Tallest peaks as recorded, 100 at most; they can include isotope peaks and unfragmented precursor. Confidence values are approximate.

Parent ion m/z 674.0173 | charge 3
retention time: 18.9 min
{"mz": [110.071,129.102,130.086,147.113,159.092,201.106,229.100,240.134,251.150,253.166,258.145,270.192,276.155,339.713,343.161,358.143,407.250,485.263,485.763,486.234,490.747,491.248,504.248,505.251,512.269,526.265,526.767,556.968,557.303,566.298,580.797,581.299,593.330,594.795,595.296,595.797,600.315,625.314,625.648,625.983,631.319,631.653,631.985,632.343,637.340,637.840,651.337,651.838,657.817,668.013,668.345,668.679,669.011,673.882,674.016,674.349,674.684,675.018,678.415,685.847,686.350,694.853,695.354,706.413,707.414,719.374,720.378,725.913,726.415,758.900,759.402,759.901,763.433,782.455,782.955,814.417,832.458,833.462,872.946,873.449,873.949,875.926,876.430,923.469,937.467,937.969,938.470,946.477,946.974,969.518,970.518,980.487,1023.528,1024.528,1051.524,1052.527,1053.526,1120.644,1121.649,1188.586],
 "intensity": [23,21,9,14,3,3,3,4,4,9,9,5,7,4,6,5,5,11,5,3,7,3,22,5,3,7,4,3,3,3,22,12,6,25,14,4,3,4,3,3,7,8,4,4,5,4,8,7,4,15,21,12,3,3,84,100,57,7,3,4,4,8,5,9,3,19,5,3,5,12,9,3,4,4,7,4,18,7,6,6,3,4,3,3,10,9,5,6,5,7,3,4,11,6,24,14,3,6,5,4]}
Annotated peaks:
- 147.113: y1 +K
- 276.155: y2 +E
- 504.248: y4 +PM
- 632.343: y5 +K
- 719.374: y6 +S
- 832.458: y7 +L
- 969.518: y8 +H
- 485.263: y8^2
- 657.817: y12^2
- 875.926: y15^2 +HWI
- 270.192: b2 +IR
- 407.250: b3 +H
- 593.330: b4 +W
- 706.413: b5 +I
- 763.433: b6 +G
- 923.469: b7 +C(+57.02)
- 980.487: b8 +G
- 490.747: b8^2
- 1051.524: b9 +A
- 526.265: b9^2
- 1188.586: b10 +H
- 594.795: b10^2
- 651.337: b11^2 +L
- 694.853: b12^2 +S
- 758.900: b13^2 +K
- 872.946: b15^2 +PM
- 937.467: b16^2 +E
- 129.102: y1-H2O
- 130.086: y1-NH3
- 258.145: y2-H2O
- 486.234: y4-H2O
- 1023.528: y9-NH3
- 512.269: y9-NH3^2
- 253.166: b2-NH3
- 685.847: b12-H2O^2
- 678.415: a5
- 668.013: precursor-H2O^3
- 668.345: precursor-NH3^3
- 674.016: precursor^3
- 201.106: int. PM-CO
- 229.100: int. PM
- 251.150: int. HL
- 358.143: int. PME
- 110.071: immonium H
- 159.092: immonium W
- 485.763: y8^2 iso1
- 491.248: b8^2 iso1
- 505.251: y4 iso1
- 526.767: b9^2 iso1
- 595.296: b10^2 iso1
- 595.797: b10^2 iso2
- 651.838: b11^2 iso1
- 668.679: precursor-NH3^3 iso1
- 669.011: precursor-NH3^3 iso2
- 674.349: precursor^3 iso1
- 674.684: precursor^3 iso2
- 675.018: precursor^3 iso3
- 686.350: b12-H2O^2 iso1
- 695.354: b12^2 iso1
- 707.414: b5 iso1
- 720.378: y6 iso1
- 759.402: b13^2 iso1
- 759.901: b13^2 iso2
- 833.462: y7 iso1
- 873.449: b15^2 iso1
- 873.949: b15^2 iso2
- 876.430: y15^2 iso1
- 937.969: b16^2 iso1
- 938.470: b16^2 iso2
- 970.518: y8 iso1
- 1024.528: y9-NH3 iso1
- 1052.527: b9 iso1
- 1053.526: b9 iso2
Ranking: {"IRHWIGC(+57.02)GAHLSKPMEK": 0.99}
Modifications: carbamidomethylation on C7 | Precursor mass error: +0.3 ppm | From protein: Small ribosomal subunit protein bS16m (MRPS16, Q9Y3D3) | Organism: Homo sapiens | Observed mass: 2019.030 Da | Residues the ladder does not order: I1-R2, P14-M15

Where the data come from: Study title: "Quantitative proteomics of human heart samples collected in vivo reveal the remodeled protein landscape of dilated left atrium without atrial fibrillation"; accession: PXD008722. Source organism: Homo sapiens. Sample details: material: right atrium biopsy; clinical group: mitral valve regurgitation; fraction: 6. Digested with trypsin. Peptides were fragmented with HCD and the spectra were recorded on Q Exactive.